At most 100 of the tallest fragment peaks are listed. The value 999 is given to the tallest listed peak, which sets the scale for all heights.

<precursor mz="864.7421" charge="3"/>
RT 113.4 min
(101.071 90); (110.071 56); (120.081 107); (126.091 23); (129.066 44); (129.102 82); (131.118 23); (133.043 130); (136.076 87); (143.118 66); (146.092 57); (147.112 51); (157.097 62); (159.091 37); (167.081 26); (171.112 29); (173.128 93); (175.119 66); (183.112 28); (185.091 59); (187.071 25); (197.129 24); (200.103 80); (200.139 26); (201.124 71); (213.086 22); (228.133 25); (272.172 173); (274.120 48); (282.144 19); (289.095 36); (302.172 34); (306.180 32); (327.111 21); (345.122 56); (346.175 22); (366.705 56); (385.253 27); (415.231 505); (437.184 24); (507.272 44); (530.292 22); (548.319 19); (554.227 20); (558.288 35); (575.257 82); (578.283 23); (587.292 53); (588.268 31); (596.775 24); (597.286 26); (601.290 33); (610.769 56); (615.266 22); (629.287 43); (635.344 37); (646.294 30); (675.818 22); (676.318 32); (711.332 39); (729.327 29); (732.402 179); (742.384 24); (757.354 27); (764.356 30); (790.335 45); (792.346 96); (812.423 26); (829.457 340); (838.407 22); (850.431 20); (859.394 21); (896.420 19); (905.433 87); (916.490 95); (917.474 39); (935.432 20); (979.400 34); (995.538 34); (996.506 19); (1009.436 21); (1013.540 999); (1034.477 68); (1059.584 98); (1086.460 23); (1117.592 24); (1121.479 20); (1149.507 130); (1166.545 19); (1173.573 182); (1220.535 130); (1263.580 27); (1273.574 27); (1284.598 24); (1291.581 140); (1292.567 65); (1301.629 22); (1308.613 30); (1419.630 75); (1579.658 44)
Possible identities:
- GIFC[Propionamide]HYLEDAAQC[Carbamidomethyl]PSPPSYIPR | more likely than not
Peak assignments: [(101.071, "imm(Q)"), (110.071, "imm(H)"), (120.081, "imm(F)"), (133.043, "imm(C(cam))"), (136.076, "imm(Y)"), (143.118, "a(2)+"), (157.097, "PS-CO internal"), (167.081, "PS-H2O internal"), (171.112, "b(2)+"), (175.119, "y(1)+"), (185.091, "PS internal"), (187.071, "DA internal"), (200.103, "AQ internal"), (272.172, "y(2)+"), (282.144, "PSP internal"), (289.095, "QC[Carbamidomethyl] internal"), (327.111, "C[Carbamidomethyl]PS-H2O internal"), (345.122, "C[Carbamidomethyl]PS internal"), (366.705, "y(6)++"), (385.253, "y(3)+"), (415.231, "y(7)++"), (507.272, "y(9)++"), (548.319, "y(4)+"), (558.288, "PPSYI internal"), (575.257, "b(9)++"), (578.283, "y(10)-H2O++"), (587.292, "y(10)++"), (601.290, "a(5)+"), (610.769, "b(10)++"), (629.287, "b(5)+"), (635.344, "y(5)+"), (646.294, "b(11)++"), (732.402, "y(6)+"), (764.356, "a(6)+"), (790.335, "b(13)++"), (792.346, "b(6)+"), (812.423, "y(7)-NH3+"), (829.457, "y(7)+"), (905.433, "b(7)+"), (916.490, "y(8)+"), (995.538, "y(9)-H2O+"), (996.506, "y(9)-NH3+"), (1013.540, "y(9)+"), (1034.477, "b(8)+"), (1149.507, "b(9)+"), (1173.573, "y(10)+"), (1220.535, "b(10)+"), (1263.580, "a(11)+"), (1273.574, "b(11)-H2O+"), (1284.598, "y(11)-NH3+"), (1291.581, "b(11)+"), (1301.629, "y(11)+"), (1419.630, "b(12)+"), (1579.658, "b(13)+")]

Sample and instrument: The sample was sourced from Mus musculus. Membrane preparations extracted with 100 mM Na2CO3 pH 11, pellets solubilized in ComplexioLyte91, short SDS-PAGE, in-gel tryptic digestion; nanoLC C18 reversed-phase, LTQ Orbitrap XL (also Q Exactive HF-X), label-free quantification. The sample: genotype: wild type; material: bladder; extract: integral membrane fraction (carbonate-extracted); time: adult. Digestion of the proteins employed trypsin.